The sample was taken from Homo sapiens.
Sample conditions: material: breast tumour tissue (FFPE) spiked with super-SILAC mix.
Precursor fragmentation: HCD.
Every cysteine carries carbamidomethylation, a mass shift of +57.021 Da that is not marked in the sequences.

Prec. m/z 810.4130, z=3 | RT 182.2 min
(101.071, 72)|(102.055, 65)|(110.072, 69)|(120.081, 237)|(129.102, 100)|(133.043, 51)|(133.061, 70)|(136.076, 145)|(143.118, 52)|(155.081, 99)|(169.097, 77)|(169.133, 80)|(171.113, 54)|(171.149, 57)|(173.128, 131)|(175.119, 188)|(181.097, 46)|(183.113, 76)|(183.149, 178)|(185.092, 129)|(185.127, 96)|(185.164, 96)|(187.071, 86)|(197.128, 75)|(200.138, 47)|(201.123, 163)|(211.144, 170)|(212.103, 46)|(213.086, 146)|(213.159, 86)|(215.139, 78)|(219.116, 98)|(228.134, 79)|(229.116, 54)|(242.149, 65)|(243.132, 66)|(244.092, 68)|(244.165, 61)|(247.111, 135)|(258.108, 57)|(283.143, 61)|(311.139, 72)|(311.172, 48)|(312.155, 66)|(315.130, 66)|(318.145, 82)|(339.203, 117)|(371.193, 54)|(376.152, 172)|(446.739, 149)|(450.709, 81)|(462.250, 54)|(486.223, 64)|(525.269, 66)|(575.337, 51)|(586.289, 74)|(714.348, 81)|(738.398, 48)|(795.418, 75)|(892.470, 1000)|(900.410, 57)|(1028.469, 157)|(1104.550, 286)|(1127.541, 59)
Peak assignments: 175.119 is y1 +R | 462.250 is y4 +MGV | 575.337 is y5 +L | 738.398 is y6 +Y | 795.418 is y7 +G | 892.470 is y8 +P | 446.739 is y8++ | 1104.550 is y10 +PD | 247.111 is b2 +M[Oxidation]V | 376.152 is b3 +E | 586.289 is b5 +PI | 714.348 is b6 +Q | 900.410 is b8 +GE | 1028.469 is b10 +AG | 1127.541 is b11 +V | 183.113 is b2-CH4SO | 312.155 is b3-CH4SO | 219.116 is a2 | 155.081 is PG internal | 169.133 is VP-CO internal | 183.149 is PI-CO internal | 185.092 is PD-CO internal | 187.071 is GE internal | 197.128 is VP internal | 201.123 is VE-CO internal | 211.144 is PI internal | 213.086 is PD internal | 228.134 is AGV internal | 229.116 is VE internal | 242.149 is IQ internal | 258.108 is GEA internal | 315.130 is QGE internal | 318.145 is PGY internal | 339.203 is PIQ internal | 525.269 is PIQGE internal | 101.071 is imm. Q | 102.055 is imm. E | 136.076 is imm. Y
Match: M[Oxidation]VEPIQGEAGVVVPDPGYLMGVR
Match probability: 0.99
Modified residues: oxidation on M1 | Calculated monoisotopic mass: 2428.2131 Da | Precursor mass error: +1.7 ppm | Share of listed intensity explained: 71% | Protein's organism: Homo sapiens | Neutral mass: 2428.217 Da | Stretches of unproven order: M1-V2, P4-I5, G7-E8, A9-G10, P14-D15, M20-V22